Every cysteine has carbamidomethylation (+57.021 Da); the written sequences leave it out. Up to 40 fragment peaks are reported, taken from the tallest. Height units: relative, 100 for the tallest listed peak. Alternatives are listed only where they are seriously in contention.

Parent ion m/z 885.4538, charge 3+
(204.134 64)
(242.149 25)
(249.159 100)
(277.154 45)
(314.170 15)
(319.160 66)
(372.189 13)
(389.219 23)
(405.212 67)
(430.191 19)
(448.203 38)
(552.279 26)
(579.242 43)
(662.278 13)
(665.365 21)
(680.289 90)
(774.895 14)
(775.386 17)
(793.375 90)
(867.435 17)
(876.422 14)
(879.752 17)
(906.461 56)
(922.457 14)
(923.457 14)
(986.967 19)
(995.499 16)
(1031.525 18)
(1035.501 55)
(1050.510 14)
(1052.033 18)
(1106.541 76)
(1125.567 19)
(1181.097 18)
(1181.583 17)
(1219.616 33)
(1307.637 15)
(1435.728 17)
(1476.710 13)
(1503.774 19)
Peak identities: 204.134 = y2, 319.160 = y3, 448.203 = y4, 579.242 = y5, 680.289 = y6, 793.375 = y7, 906.461 = y8, 1035.501 = y9, 1106.541 = y10, 1219.616 = y11, 1476.710 = y13, 995.499 = y17++, 1052.033 = y18++, 1125.567 = y19++, 277.154 = b2, 405.212 = b3, 552.279 = b4, 665.365 = b5, 922.457 = b7, 1435.728 = b11, 774.895 = b12++, 430.191 = y4-H2O, 662.278 = y6-H2O, 986.967 = y17-NH3++, 1181.097 = y20-NH3++, 249.159 = a2, 242.149 = internal-LQ, 314.170 = internal-LAE, 389.219 = internal-LQF, 923.457 = b7 M+1
Candidates, best first:
1) YLQFLQEQKEQLAEIITMEN[Deamidated]GK (confident)
Explained intensity: 88%
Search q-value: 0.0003
Taxon: Bacillus atrophaeus

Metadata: Sample source (organism): Bacillus atrophaeus ATCC 9372. Sample conditions: strain: ATCC 9372; material: spores; extract: SDS-PAGE single band, trypsin digest. Peptides were generated by digestion with trypsin. Spectra from Q Exactive HF.